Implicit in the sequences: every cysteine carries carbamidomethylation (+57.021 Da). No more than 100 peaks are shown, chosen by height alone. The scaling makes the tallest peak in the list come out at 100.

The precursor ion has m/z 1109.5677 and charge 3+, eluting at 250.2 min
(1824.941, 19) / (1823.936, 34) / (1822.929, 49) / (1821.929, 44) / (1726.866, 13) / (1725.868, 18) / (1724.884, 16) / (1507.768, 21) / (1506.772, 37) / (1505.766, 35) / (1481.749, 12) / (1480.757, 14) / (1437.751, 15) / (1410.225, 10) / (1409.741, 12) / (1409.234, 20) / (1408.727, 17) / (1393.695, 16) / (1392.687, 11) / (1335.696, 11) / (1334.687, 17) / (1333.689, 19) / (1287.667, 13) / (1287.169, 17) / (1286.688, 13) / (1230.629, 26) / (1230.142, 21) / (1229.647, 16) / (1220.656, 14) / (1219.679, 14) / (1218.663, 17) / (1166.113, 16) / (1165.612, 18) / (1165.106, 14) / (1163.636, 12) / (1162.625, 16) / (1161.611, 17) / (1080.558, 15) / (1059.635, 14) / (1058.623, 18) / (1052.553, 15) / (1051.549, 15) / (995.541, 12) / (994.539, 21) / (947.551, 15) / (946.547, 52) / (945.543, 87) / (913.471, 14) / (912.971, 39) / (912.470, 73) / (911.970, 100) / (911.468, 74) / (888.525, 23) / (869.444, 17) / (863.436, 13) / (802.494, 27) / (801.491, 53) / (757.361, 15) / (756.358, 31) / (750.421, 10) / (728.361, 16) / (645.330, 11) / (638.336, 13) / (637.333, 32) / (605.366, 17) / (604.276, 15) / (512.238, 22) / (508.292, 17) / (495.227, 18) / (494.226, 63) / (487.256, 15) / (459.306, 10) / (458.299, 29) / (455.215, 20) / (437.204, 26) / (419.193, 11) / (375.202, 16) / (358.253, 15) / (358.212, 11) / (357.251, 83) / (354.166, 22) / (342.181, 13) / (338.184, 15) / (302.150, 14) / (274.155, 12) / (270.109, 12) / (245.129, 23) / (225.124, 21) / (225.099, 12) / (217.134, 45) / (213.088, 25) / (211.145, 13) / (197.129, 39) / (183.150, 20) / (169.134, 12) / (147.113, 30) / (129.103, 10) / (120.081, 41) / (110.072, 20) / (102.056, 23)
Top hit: [-17.0265]-QIETGPFLEAVSHLPPFFDCLGSPVFTPIK
Probability correct: 99%
Modifications: cyclisation to pyroglutamate on the N-terminus; Chemical formula: C158H232N34O43S; Precursor mass error: +2.4 ppm; Matched intensity: 78%; Protein's organism: Homo sapiens; Residues whose order the peaks leave open: Q1-I2, P6-F7, A10-H13, P16-F17, P24-V25, P28-I29
Assignments:
- Imm-E, 102.06
- Imm-H, 110.07
- Imm-F, 120.08
- y1-H2O, 129.10
- y1, 147.11
- int(LP-CO), 183.15
- a2, 197.13
- int(LP), 211.15
- int(PF-CO), 217.13
- int(SH), 225.10
- b2, 225.12
- int(PF), 245.13
- int(GPF), 302.15
- int(SHL), 338.18
- int(PPF), 342.18
- b3, 354.17
- y3, 357.25
- int(PFL), 358.21
- y3 M+1, 358.25
- b4-H2O, 437.20
- b4, 455.22
- y4, 458.30
- y4 M+1, 459.31
- int(PFLE), 487.26
- b5-H2O, 494.23
- b5-H2O M+1, 495.23
- b5, 512.24
- int(PPFFD), 604.28
- y5, 605.37
- a7, 728.36
- b7, 756.36
- b7 M+1, 757.36
- y7, 801.49
- y7 M+1, 802.49
- b8, 869.44
- y8, 888.53
- y16++, 911.47
- y16++ M+1, 911.97
- y16++ M+2, 912.47
- y16++ M+3, 912.97
- y9, 945.54
- y9 M+1, 946.55
- y9 M+2, 947.55
- y10, 1058.62
- y10 M+1, 1059.64
- y21++, 1165.11
- y21++ M+1, 1165.61
- y21++ M+2, 1166.11
- y11, 1218.66
- y22++, 1229.65
- y22++ M+1, 1230.14
- y12, 1333.69
- y12 M+1, 1334.69
- y12 M+2, 1335.70
- b13, 1392.69
- b13 M+1, 1393.70
- y13, 1480.76
- y13 M+1, 1481.75
- b14, 1505.77
- b14 M+1, 1506.77
- b14 M+2, 1507.77
- y15, 1724.88
- y16, 1821.93
- y16 M+1, 1822.93
- y16 M+2, 1823.94
- y16 M+3, 1824.94

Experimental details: The sample comes from Homo sapiens. The sample: material: cells; extract: HLA class I bound peptides (immunoprecipitation); fraction: SCX fraction 3. Acquired with HCD fragmentation.